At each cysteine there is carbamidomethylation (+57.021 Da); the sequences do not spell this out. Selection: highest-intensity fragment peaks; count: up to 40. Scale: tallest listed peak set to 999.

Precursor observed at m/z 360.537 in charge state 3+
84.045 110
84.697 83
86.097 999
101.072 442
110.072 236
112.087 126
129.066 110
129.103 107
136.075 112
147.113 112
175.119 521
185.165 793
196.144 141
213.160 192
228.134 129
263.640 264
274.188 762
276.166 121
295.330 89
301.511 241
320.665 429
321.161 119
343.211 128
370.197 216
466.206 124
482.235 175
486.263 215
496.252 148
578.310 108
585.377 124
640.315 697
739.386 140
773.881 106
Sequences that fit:
* GAVLVGGHDVR (0.99)
Modified residues: none
Formula: C46H78N16O14
Matched intensity: 72%
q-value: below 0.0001
Taxon: Streptomyces peucetius
Assignments:
86.097: imm L/I
185.165: VL-CO internal
274.188: y2
640.315: y6
175.119: y1
101.072: a2
320.665: y6++
263.640: y4++
110.072: imm H
370.197: y7++
213.160: VL internal
739.386: y7
228.134: b3
112.087: imm R-NH3
129.066: b2

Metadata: Species sampled: Streptomyces peucetius subsp. caesius. Digestion: trypsin. Acquisition: HCD on Q Exactive HF.